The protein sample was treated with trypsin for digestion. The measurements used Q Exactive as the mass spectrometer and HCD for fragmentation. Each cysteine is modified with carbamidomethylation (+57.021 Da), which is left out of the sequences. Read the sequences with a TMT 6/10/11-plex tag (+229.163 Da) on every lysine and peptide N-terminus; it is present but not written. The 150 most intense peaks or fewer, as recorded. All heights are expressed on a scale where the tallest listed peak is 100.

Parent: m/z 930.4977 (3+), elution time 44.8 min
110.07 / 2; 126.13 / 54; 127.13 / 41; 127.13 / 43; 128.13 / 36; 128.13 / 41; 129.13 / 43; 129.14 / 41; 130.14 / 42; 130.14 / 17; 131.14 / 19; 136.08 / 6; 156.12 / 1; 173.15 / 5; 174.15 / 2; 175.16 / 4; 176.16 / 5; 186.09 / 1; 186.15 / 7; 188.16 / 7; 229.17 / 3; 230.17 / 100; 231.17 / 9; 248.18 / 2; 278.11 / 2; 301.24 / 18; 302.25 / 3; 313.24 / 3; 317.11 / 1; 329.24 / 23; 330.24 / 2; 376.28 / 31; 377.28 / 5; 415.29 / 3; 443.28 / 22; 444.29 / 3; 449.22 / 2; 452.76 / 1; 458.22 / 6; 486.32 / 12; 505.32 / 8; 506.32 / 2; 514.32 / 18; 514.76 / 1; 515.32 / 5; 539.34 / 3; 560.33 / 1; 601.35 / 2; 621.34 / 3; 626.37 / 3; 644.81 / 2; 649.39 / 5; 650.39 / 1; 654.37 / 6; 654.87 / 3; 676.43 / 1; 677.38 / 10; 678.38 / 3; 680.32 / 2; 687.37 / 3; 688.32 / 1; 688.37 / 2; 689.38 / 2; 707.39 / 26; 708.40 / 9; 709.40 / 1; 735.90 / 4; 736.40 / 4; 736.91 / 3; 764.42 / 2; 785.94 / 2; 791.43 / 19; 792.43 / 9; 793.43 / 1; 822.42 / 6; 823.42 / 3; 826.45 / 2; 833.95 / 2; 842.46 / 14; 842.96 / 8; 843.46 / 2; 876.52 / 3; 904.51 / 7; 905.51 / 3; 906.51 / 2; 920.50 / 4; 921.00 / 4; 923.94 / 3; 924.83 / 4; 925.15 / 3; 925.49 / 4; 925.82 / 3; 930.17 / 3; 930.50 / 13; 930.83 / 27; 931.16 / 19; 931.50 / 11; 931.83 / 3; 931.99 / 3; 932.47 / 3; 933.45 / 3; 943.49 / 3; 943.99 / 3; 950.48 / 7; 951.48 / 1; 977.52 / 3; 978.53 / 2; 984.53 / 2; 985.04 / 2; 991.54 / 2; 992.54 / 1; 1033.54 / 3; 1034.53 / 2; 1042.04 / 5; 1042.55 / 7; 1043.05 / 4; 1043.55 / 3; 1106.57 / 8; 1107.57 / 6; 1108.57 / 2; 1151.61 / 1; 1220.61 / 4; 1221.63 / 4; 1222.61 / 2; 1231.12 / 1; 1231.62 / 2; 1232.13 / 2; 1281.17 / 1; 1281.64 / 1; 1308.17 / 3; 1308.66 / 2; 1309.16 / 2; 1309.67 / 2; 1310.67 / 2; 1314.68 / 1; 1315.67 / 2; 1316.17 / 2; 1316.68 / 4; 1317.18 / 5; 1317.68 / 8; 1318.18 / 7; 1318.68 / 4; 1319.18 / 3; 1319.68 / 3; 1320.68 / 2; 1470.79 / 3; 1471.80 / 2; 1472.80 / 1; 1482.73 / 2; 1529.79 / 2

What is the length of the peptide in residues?
17 residues in total.

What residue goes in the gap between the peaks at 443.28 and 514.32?
For a gap of 71.04, the match is alanine (A), with residue mass 71.04.

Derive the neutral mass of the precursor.
By the relation M = (m/z − 1.00728) × 3, M is 2788.471 Da.

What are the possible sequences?
VNAYNLSDNVYKQDW(+15.99)EK
Confidence: 90%

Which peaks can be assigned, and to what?
reporter ion = 126.13; reporter ion = 127.13; reporter ion = 127.13; reporter ion = 128.13; reporter ion = 128.13; reporter ion = 129.13; reporter ion = 129.14; reporter ion = 130.14; reporter ion = 130.14; reporter ion = 131.14; Y immonium = 136.08; internal NA = 186.09; intact tag = 230.17; intact tag M+1 = 231.17; internal YN = 278.11; a1+ = 301.24; a1+ M+1 = 302.25; internal SDN = 317.11; b1+ = 329.24; b1+ M+1 = 330.24; y1+ = 376.28; y1+ M+1 = 377.28; a2+ = 415.29; b2+ = 443.28; b2+ M+1 = 444.29; a3+ = 486.32; y2+ = 505.32; y2+ M+1 = 506.32; b3+ = 514.32; b3+ M+1 = 515.32; internal KQD = 601.35; a4+ = 649.39; a4+ M+1 = 650.39; y6++ = 654.37; y6++ M+1 = 654.87; b4+ = 677.38; b4+ M+1 = 678.38; y3-H2O+ = 689.38; y3+ = 707.39; y3+ M+1 = 708.40; y3+ M+2 = 709.40; y7++ = 735.90; y7++ M+1 = 736.40; y7++ M+2 = 736.91; internal YKQD = 764.42; b5+ = 791.43; b5+ M+1 = 792.43; b5+ M+2 = 793.43; y4+ = 822.42; y4+ M+1 = 823.42; y9-NH3++ = 833.95; y9++ = 842.46; y9++ M+1 = 842.96; y9++ M+2 = 843.46; a6+ = 876.52; b6+ = 904.51; b6+ M+1 = 905.51; b12++ = 920.50; b12++ M+1 = 921.00; precursor-NH3+++ = 924.83; precursor-NH3+++ M+1 = 925.15; precursor-NH3+++ M+2 = 925.49; precursor-NH3+++ M+3 = 925.82; precursor+++ = 930.50; precursor+++ M+1 = 930.83; precursor+++ M+2 = 931.16; precursor+++ M+3 = 931.50; y5-H2O+ = 932.47; y5-NH3+ = 933.45; y11++ = 943.49; y11++ M+1 = 943.99; y5+ = 950.48; y5+ M+1 = 951.48; b13++ = 984.53; b13++ M+1 = 985.04; b7+ = 991.54; b7+ M+1 = 992.54; b14-NH3++ = 1033.54; b14++ = 1042.04; b14++ M+1 = 1042.55; b14++ M+2 = 1043.05; b14++ M+3 = 1043.55; b8+ = 1106.57; b8+ M+1 = 1107.57; b8+ M+2 = 1108.57; b9+ = 1220.61; b9+ M+1 = 1221.63; y16-NH3++ = 1222.61; y16++ = 1231.12; y16++ M+1 = 1231.62; y16++ M+2 = 1232.13; y7+ = 1470.79; y7+ M+1 = 1471.80; y7+ M+2 = 1472.80; b11+ = 1482.73

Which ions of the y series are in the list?
y1, y2, y3, y4, y5, y6, y7, y9, y11 and y16.